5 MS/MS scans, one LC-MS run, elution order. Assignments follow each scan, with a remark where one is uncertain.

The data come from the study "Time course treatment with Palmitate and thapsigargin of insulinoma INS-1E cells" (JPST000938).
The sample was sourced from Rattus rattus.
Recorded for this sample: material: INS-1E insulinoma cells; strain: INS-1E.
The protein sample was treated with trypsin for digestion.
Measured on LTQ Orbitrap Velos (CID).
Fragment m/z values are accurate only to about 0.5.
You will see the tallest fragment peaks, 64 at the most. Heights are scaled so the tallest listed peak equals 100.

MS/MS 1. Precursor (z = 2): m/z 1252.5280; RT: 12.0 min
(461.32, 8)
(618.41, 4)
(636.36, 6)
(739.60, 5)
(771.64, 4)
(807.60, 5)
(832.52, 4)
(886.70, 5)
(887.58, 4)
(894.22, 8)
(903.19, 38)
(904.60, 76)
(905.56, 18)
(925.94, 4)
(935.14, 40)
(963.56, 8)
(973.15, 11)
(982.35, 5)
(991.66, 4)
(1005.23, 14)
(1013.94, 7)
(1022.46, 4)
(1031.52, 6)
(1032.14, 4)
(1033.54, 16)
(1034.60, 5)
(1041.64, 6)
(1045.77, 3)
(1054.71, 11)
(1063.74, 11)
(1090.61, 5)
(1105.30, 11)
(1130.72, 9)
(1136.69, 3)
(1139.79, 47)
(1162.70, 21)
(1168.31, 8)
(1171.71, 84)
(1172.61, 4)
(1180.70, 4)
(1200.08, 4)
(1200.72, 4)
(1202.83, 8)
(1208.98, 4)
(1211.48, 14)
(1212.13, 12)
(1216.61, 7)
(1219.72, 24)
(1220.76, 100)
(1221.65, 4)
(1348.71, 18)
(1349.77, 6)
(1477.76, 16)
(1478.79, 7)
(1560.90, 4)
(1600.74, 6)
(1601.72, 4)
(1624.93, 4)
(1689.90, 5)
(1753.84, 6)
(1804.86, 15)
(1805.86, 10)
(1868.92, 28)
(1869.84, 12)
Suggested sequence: [iTRAQ8plex]-RSGPSDEGEEEM[Oxidation]EDGTVTN[Deamidated]GS, high
Modified residues: an iTRAQ 8-plex tag on the N-terminus, oxidation on M12 and deamidation on N19
Elemental formula: C90[13C]7H154N27[15N]O47S
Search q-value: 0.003
Residues the ladder does not order: R1-D6, T16-V17, T18-N19
Labelled peaks:
(461.32, 8) b1 or y5-NH3
(618.41, 4) y7-H2O
(636.36, 6) y7
(739.60, 5) unassigned
(771.64, 4) b5-H2O
(807.60, 5) unassigned
(832.52, 4) unassigned
(886.70, 5) b6-H2O
(887.58, 4) unassigned
(894.22, 8) unassigned
(903.19, 38) unassigned
(904.60, 76) b6
(905.56, 18) b6 iso1
(925.94, 4) unassigned
(935.14, 40) b14²⁺
(963.56, 8) b15²⁺
(973.15, 11) unassigned
(982.35, 5) unassigned
(991.66, 4) unassigned
(1005.23, 14) unassigned
(1013.94, 7) unassigned
(1022.46, 4) unassigned
(1031.52, 6) unassigned
(1032.14, 4) unassigned
(1033.54, 16) b7
(1034.60, 5) b7 iso1
(1041.64, 6) unassigned
(1045.77, 3) unassigned
(1054.71, 11) b17-H2O²⁺
(1063.74, 11) b17²⁺
(1090.61, 5) b8
(1105.30, 11) unassigned
(1130.72, 9) unassigned
(1136.69, 3) unassigned
(1139.79, 47) unassigned
(1162.70, 21) b19-H2O²⁺
(1168.31, 8) unassigned
(1171.71, 84) b19²⁺
(1172.61, 4) unassigned
(1180.70, 4) unassigned
(1200.08, 4) b20²⁺
(1200.72, 4) unassigned
(1202.83, 8) unassigned
(1208.98, 4) unassigned
(1211.48, 14) unassigned
(1212.13, 12) unassigned
(1216.61, 7) unassigned
(1219.72, 24) b9
(1220.76, 100) unassigned
(1221.65, 4) unassigned
(1348.71, 18) b10
(1349.77, 6) b10 iso1
(1477.76, 16) b11
(1478.79, 7) b11 iso1
(1560.90, 4) unassigned
(1600.74, 6) y15
(1601.72, 4) y15 iso1
(1624.93, 4) b12
(1689.90, 5) unassigned
(1753.84, 6) b13
(1804.86, 15) unassigned
(1805.86, 10) unassigned
(1868.92, 28) b14
(1869.84, 12) b14 iso1

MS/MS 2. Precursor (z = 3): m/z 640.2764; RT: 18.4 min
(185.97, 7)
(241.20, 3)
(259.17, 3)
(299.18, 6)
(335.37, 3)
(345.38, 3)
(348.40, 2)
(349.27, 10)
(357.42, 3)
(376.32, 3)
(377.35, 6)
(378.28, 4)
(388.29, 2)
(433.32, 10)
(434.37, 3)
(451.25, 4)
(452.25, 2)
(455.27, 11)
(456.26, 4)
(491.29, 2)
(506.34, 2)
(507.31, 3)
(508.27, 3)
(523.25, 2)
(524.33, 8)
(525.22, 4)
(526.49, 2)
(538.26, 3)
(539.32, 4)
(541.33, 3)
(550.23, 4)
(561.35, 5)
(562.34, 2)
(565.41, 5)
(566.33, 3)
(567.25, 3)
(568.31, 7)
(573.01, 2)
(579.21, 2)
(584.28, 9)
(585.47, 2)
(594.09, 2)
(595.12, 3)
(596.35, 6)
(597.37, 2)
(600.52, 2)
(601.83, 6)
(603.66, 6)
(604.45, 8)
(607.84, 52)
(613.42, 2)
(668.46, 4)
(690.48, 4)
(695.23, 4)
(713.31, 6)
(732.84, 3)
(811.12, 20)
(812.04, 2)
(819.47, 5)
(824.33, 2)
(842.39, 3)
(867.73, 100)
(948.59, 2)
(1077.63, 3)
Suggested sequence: no reliable match

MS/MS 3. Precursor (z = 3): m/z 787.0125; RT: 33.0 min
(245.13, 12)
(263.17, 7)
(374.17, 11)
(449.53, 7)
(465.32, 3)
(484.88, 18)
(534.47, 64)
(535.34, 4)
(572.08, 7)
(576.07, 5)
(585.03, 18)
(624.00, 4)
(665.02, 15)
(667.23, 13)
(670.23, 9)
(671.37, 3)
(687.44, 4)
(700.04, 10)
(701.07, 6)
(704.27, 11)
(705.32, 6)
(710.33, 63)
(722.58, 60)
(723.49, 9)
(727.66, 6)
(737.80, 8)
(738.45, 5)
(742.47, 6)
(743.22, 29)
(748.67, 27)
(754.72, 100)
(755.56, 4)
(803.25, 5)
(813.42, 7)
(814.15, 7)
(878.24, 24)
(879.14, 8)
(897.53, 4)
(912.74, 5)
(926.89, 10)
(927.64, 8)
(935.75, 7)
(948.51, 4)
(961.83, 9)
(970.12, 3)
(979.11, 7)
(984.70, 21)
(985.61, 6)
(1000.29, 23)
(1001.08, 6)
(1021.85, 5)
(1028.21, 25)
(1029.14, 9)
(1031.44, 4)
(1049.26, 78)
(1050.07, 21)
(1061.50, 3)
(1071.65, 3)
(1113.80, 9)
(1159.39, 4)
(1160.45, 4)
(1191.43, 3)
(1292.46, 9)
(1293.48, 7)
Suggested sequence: [iTRAQ8plex]-C[Carbamidomethyl]K[iTRAQ8plex]AVTC[Carbamidomethyl]DIS[Phospho]EDEED, very high
Modified residues: an iTRAQ 8-plex tag on the N-terminus, carbamidomethylation on C1, an iTRAQ 8-plex tag on K2, carbamidomethylation on C6 and phosphorylation on S9
Elemental formula: C78[13C]14H152N23[15N]2O40PS2
Residues the ladder does not order: S9-E10
Labelled peaks:
(245.13, 12) y2-H2O
(263.17, 7) y2
(374.17, 11) y3-H2O
(449.53, 7) unassigned
(465.32, 3) b1
(484.88, 18) b3²⁺
(534.47, 64) b4²⁺
(535.34, 4) unassigned
(572.08, 7) unassigned
(576.07, 5) unassigned
(585.03, 18) b5²⁺
(624.00, 4) unassigned
(665.02, 15) b6²⁺
(667.23, 13) unassigned
(670.23, 9) unassigned
(671.37, 3) unassigned
(687.44, 4) unassigned
(700.04, 10) unassigned
(701.07, 6) unassigned
(704.27, 11) unassigned
(705.32, 6) unassigned
(710.33, 63) unassigned
(722.58, 60) b7²⁺
(723.49, 9) unassigned
(727.66, 6) unassigned
(737.80, 8) unassigned
(738.45, 5) unassigned
(742.47, 6) unassigned
(743.22, 29) unassigned
(748.67, 27) unassigned
(754.72, 100) prec-H3PO4³⁺
(755.56, 4) unassigned
(803.25, 5) y6
(813.42, 7) b9-H3PO4²⁺
(814.15, 7) unassigned
(878.24, 24) b10-H3PO4²⁺
(879.14, 8) unassigned
(897.53, 4) b2
(912.74, 5) unassigned
(926.89, 10) b10²⁺
(927.64, 8) unassigned
(935.75, 7) b11-H3PO4²⁺
(948.51, 4) unassigned
(961.83, 9) unassigned
(970.12, 3) unassigned
(979.11, 7) unassigned
(984.70, 21) b11²⁺
(985.61, 6) unassigned
(1000.29, 23) b12-H3PO4²⁺
(1001.08, 6) unassigned
(1021.85, 5) unassigned
(1028.21, 25) unassigned
(1029.14, 9) unassigned
(1031.44, 4) y8
(1049.26, 78) b12²⁺
(1050.07, 21) unassigned
(1061.50, 3) unassigned
(1071.65, 3) unassigned
(1113.80, 9) b13²⁺
(1159.39, 4) unassigned
(1160.45, 4) unassigned
(1191.43, 3) y9
(1292.46, 9) y10
(1293.48, 7) unassigned

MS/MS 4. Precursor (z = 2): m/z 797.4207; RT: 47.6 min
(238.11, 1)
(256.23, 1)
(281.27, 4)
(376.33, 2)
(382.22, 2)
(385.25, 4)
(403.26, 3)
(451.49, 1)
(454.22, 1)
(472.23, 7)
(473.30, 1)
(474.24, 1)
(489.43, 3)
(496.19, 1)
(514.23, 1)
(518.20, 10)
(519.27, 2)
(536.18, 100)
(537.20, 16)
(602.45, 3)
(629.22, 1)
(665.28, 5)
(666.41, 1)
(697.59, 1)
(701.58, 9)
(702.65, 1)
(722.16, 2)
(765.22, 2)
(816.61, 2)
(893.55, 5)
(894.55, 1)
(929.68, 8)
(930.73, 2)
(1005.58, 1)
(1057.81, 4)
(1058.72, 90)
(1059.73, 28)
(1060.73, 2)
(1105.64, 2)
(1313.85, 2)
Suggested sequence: [iTRAQ8plex]-AILVDLEPGTM[Oxidation]D, high
Modified residues: an iTRAQ 8-plex tag on the N-terminus and oxidation on M11
Elemental formula: C62[13C]7H116N15[15N]O24S
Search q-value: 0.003
Residues the ladder does not order: P8-G9, M11-D12
Labelled peaks:
(238.11, 1) unassigned
(256.23, 1) unassigned
(281.27, 4) y2
(376.33, 2) b1
(382.22, 2) y3
(385.25, 4) unassigned
(403.26, 3) unassigned
(451.49, 1) unassigned
(454.22, 1) unassigned
(472.23, 7) unassigned
(473.30, 1) unassigned
(474.24, 1) unassigned
(489.43, 3) b2
(496.19, 1) unassigned
(514.23, 1) unassigned
(518.20, 10) y5-H2O
(519.27, 2) y5-H2O iso1
(536.18, 100) y5
(537.20, 16) y5 iso1
(602.45, 3) b3
(629.22, 1) unassigned
(665.28, 5) y6
(666.41, 1) y6 iso1
(697.59, 1) unassigned
(701.58, 9) b4
(702.65, 1) b4 iso1
(722.16, 2) unassigned
(765.22, 2) unassigned
(816.61, 2) b5
(893.55, 5) y8
(894.55, 1) y8 iso1
(929.68, 8) b6
(930.73, 2) b6 iso1
(1005.58, 1) unassigned
(1057.81, 4) unassigned
(1058.72, 90) b7
(1059.73, 28) b7 iso1
(1060.73, 2) unassigned
(1105.64, 2) unassigned
(1313.85, 2) b10

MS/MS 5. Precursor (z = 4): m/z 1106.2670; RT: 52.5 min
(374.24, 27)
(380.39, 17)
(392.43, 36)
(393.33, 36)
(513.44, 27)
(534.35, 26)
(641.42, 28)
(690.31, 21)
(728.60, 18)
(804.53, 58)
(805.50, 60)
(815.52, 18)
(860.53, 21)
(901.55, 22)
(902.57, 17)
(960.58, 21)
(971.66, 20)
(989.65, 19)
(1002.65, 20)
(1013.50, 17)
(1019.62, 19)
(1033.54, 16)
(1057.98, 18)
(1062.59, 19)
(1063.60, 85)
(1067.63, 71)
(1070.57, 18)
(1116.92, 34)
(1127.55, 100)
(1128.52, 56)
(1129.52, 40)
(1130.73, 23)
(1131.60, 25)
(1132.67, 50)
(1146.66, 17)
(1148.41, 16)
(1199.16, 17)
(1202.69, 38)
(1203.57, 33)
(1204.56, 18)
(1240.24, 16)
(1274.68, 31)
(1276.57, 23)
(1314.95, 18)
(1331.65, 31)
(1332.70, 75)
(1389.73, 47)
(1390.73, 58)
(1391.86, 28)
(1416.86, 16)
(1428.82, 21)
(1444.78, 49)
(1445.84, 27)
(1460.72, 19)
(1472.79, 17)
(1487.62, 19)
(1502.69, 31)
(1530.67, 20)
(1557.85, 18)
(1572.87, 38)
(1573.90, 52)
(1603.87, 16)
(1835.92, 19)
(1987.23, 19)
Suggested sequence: [iTRAQ8plex]-SLGQNPTEAELQDM[Oxidation]INEVDADGNGTIDFPEFLTM[Dioxidation]MAR, very low; else [iTRAQ8plex]-SLGQNPTEAELQDM[Oxidation]INEVDADGNGTIDFPEFLTMM[Dioxidation]AR, very low
Labelled peaks under the best match:
(374.24, 27) unassigned
(380.39, 17) unassigned
(392.43, 36) b1
(393.33, 36) unassigned
(513.44, 27) unassigned
(534.35, 26) a3
(641.42, 28) y5
(690.31, 21) unassigned
(728.60, 18) unassigned
(804.53, 58) b5
(805.50, 60) unassigned
(815.52, 18) unassigned
(860.53, 21) unassigned
(901.55, 22) b6 or y7
(902.57, 17) unassigned
(960.58, 21) unassigned
(971.66, 20) unassigned
(989.65, 19) unassigned
(1002.65, 20) b7
(1013.50, 17) y8-NH3
(1019.62, 19) unassigned
(1033.54, 16) unassigned
(1057.98, 18) y19-H2O²⁺
(1062.59, 19) unassigned
(1063.60, 85) unassigned
(1067.63, 71) unassigned
(1070.57, 18) unassigned
(1116.92, 34) y20²⁺
(1127.55, 100) y9
(1128.52, 56) y9 iso1
(1129.52, 40) unassigned
(1130.73, 23) unassigned
(1131.60, 25) b8
(1132.67, 50) unassigned
(1146.66, 17) unassigned
(1148.41, 16) unassigned
(1199.16, 17) unassigned
(1202.69, 38) b9
(1203.57, 33) b9 iso1
(1204.56, 18) unassigned
(1240.24, 16) unassigned
(1274.68, 31) y10
(1276.57, 23) unassigned
(1314.95, 18) unassigned
(1331.65, 31) b10
(1332.70, 75) unassigned
(1389.73, 47) y11
(1390.73, 58) unassigned
(1391.86, 28) unassigned
(1416.86, 16) a11 or y25-H2O²⁺
(1428.82, 21) unassigned
(1444.78, 49) b11
(1445.84, 27) b11 iso1
(1460.72, 19) b25²⁺
(1472.79, 17) unassigned
(1487.62, 19) unassigned
(1502.69, 31) y12
(1530.67, 20) unassigned
(1557.85, 18) unassigned
(1572.87, 38) b12
(1573.90, 52) unassigned
(1603.87, 16) y13
(1835.92, 19) unassigned
(1987.23, 19) unassigned